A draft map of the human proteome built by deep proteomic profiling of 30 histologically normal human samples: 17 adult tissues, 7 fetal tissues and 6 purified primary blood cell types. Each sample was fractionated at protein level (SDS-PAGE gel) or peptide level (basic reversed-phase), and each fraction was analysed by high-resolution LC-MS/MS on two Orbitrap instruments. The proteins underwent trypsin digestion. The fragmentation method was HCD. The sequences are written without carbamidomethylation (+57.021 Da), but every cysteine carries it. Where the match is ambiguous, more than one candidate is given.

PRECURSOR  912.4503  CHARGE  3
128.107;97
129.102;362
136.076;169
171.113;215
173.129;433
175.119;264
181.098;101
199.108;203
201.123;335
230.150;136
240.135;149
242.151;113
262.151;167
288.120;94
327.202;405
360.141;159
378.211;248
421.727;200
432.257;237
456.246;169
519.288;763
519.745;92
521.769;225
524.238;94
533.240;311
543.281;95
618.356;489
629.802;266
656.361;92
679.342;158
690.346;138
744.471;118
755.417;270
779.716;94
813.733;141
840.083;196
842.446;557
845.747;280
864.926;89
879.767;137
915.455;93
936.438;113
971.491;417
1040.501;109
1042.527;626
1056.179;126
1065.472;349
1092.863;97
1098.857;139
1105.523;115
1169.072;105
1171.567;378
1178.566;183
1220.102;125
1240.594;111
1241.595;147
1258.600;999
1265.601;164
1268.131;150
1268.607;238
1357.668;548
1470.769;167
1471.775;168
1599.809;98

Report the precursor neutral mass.
2734.329 Da; that is (m/z − 1.00728) times 3.

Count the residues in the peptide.
Residue count: 25.

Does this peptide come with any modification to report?
Negative.

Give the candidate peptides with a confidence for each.
VTPTKESYTEEIVSEAESHVSGISR
Conf.: 99%

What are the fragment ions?
175.119 y_1
262.151 y_2
432.257 y_4
519.288 y_5
618.356 y_6
755.417 y_7
378.211 y_7^2+
842.446 y_8
421.727 y_8^2+
971.491 y_9
1042.527 y_10
521.769 y_10^2+
1171.567 y_11
1258.600 y_12
629.802 y_12^2+
1357.668 y_13
679.342 y_13^2+
1470.769 y_14
1599.809 y_15
864.926 y_16^2+
915.455 y_17^2+
1040.501 y_19^2+
1169.072 y_21^2+
1268.131 y_23^2+
845.747 y_23^3+
201.123 b_2
656.361 b_6
1265.601 b_11
1240.594 y_12-H2O
173.129 a_2
171.113 internal GI
181.098 internal TP-H2O
199.108 internal TP
230.150 internal TK
288.120 internal SEA
327.202 internal PTK
360.141 internal TEE
456.246 internal PTKE
543.281 internal PTKES
136.076 imm Y
1241.595 y_12-H2O isotope
1471.775 y_14 isotope